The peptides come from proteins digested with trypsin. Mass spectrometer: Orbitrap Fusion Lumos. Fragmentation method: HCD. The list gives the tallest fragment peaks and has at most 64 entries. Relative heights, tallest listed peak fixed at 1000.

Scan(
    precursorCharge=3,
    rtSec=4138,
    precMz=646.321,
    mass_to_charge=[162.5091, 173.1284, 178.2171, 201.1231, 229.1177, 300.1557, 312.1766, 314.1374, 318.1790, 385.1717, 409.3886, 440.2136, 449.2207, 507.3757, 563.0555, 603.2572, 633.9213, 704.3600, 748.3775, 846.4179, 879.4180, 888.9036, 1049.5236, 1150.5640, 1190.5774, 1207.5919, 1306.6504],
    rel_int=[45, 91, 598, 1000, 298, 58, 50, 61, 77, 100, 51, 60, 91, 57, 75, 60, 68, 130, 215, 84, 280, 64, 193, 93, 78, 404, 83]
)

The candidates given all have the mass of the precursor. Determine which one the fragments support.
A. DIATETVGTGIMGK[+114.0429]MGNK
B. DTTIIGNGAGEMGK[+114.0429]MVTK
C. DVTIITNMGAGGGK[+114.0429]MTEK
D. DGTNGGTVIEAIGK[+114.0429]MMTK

DIATETVGTGIMGK[+114.0429]MGNK, listed as A. Number of matched b and y ions: 12 for A, 0 for B, 1 for C and 0 for D.

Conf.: secure
Annotation: 318.1790 y3 | 449.2207 y4 | 748.3775 y6 | 879.4180 y7 | 440.2136 y7^2+ | 1049.5236 y9 | 1150.5640 y10 | 1207.5919 y11 | 1306.6504 y12 | 704.3600 y13^2+ | 229.1177 b2 | 300.1557 b3 | 1190.5774 y11-NH3 | 846.4179 y16-NH3^2+ | 201.1231 a2